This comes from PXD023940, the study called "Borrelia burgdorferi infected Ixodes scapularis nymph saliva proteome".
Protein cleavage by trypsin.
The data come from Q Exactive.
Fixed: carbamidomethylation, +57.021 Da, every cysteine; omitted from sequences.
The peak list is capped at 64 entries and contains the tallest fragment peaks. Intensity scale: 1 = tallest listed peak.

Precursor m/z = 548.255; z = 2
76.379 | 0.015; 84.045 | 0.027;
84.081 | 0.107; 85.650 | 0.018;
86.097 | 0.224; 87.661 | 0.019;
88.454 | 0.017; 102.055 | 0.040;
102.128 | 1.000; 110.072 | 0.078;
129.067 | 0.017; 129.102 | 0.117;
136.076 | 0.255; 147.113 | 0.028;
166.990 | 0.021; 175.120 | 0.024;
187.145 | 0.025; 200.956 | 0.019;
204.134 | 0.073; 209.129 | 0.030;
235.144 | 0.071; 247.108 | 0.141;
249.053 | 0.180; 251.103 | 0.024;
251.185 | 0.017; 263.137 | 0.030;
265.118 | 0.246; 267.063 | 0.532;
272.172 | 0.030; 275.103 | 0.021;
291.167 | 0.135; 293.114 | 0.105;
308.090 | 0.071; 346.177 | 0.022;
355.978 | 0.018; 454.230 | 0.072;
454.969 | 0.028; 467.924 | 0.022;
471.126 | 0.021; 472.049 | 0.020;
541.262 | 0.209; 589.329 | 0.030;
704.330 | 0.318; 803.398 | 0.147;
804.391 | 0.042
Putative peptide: EYVYSYSGK (secure, 99%)
Modifications: none
Molecular formula: C51H70N10O17
Share of listed intensity explained: 40%
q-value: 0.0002
Protein match: Putative vitellogenin-2 (A0A4D5RIF2)
Location: 23-31
Precursor neutral mass: 1094.495 Da
Order taken from the database: E1-Y2
Fragment ions: 704.330 y6; 136.076 imm Y; 265.118 a2; 541.262 y5; 803.398 y7; 291.167 y3; 129.102 y1-H2O; 84.081 imm K-NH3; 293.114 b2; 204.134 y2; 454.230 y4; 102.055 a1; 147.113 y1; 84.045 imm E-H2O; 275.103 b2-H2O